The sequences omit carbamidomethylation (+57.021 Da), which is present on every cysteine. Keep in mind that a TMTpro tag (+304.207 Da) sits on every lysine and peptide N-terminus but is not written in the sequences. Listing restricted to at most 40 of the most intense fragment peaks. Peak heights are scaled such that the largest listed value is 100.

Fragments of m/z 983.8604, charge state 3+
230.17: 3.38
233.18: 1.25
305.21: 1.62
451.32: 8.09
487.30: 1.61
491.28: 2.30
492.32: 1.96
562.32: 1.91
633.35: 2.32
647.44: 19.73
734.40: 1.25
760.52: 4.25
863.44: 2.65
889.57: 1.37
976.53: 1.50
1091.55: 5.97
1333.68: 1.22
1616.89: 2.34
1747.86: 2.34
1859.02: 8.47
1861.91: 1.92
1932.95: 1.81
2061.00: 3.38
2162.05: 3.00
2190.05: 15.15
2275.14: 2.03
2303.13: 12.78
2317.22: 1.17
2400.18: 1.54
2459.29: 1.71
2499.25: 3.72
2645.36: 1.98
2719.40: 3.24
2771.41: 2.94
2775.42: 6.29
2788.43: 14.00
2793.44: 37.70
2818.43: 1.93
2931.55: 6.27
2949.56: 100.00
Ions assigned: 2949.56 [parent] | 647.44 [y3] | 2190.05 [b17] | 2303.13 [b18] | 1859.02 [y13] | 451.32 [y1] | 1091.55 [b8] | 760.52 [y4] | 2499.25 [b20] | 2061.00 [b16] | 2162.05 [a17] | 863.44 [b6] | 1747.86 [b13] | 1616.89 [y11] | 633.35 [b4] | 491.28 [b2] | 2275.14 [a18] | 1861.91 [b14] | 562.32 [b3] | 1932.95 [b15] | 2459.29 [y19] | 305.21 [intact tag] | 2400.18 [b19] | 976.53 [b7] | 889.57 [y5] | 734.40 [b5] | 1333.68 [b10] | 2317.22 [y17]
Sequence: GEAATELDLEREENAQELPVK
Confidence in the match: almost certain
Could also be: none found
PTMs: only the fixed ones
Calculated mass: 2948.5588 Da
Precursor mass error: +0.2 ppm
Bond coverage: 16 of 20
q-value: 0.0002
Organism: Rattus norvegicus
Measured neutral mass: 2948.559 Da
Residues whose order the peaks leave open: G1-E2, L9-E10, R11-E13

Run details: Organism: Rattus norvegicus. The peptides come from proteins digested with trypsin. Acquired on Q Exactive HF.